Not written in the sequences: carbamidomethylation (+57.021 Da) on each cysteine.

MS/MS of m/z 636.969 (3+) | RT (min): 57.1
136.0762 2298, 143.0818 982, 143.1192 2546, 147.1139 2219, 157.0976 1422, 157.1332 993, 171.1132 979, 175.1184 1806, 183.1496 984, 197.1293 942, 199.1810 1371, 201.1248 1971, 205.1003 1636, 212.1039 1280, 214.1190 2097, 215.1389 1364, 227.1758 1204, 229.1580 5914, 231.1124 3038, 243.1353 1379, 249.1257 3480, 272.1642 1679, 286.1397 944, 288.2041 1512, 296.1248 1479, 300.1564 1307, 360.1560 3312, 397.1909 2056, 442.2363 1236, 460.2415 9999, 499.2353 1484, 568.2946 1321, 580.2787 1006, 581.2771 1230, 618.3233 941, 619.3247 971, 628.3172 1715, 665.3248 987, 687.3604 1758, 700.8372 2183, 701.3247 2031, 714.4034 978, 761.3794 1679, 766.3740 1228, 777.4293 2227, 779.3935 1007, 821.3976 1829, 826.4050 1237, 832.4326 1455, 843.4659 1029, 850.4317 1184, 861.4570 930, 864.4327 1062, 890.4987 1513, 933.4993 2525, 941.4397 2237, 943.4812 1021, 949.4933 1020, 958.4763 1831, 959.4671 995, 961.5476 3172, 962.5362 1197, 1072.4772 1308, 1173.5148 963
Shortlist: {"EFTMAEIEHFVDPSEK": "good"}
Mods: none
Monoisotopic mass: 1907.8611 Da
Matched intensity: 28%
Bond coverage: 7 of 15
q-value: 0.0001
Measured neutral mass: 1907.885 Da
Residues whose order the peaks leave open: E1-T3, E6-E8, F10-D12, P13-E15
What each peak is:
147.1139,y1+
460.2415,y4+
821.3976,y7+
958.4763,y8+
665.3248,y11++
700.8372,y12++
766.3740,y13++
442.2363,y4-H2O+
941.4397,y8-NH3+
360.1560,b3-H2O+
249.1257,a2+
499.2353,int. HFVD

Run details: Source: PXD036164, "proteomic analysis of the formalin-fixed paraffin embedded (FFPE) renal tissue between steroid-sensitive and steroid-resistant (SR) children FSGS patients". Species of origin: Homo sapiens. Recorded for this sample: material: kidney biopsy, formalin-fixed paraffin-embedded; clinical group: focal segmental glomerulosclerosis (children). Proteolytic enzyme: trypsin. How were the spectra acquired? On Q Exactive HF, using HCD.